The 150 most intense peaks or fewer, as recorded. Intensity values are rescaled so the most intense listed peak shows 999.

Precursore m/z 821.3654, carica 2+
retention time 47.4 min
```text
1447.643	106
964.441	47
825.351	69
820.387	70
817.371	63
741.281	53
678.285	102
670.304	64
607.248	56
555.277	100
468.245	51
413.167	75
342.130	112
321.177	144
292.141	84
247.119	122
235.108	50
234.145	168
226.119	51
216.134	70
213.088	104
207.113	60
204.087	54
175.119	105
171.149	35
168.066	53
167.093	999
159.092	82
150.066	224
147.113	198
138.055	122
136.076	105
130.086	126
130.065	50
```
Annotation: 130.086 y1-NH3; 147.113 y1; 167.093 a1; 207.113 internal SF-CO; 213.088 internal PD; 216.134 y2-H2O; 234.145 y2; 235.108 internal SF; 292.141 b2; 321.177 y3; 342.130 internal PDE; 413.167 internal PDEA; 468.245 y4; 555.277 y5; 607.248 b5; 670.304 y6; 678.285 b6; 817.371 y7; 825.351 b7; 964.441 y8; 1447.643 y13
Peptide matches:
  [+57.0215]-HPDEAAFFDSFSSK: 65%
  H[+57.0215]PDEAAFFDSFSSK: 20%
Localization is not certain.

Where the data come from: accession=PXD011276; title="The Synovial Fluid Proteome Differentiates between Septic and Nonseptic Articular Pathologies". The biological material was derived from Equus caballus. Digested with trypsin. MS used: Q Exactive.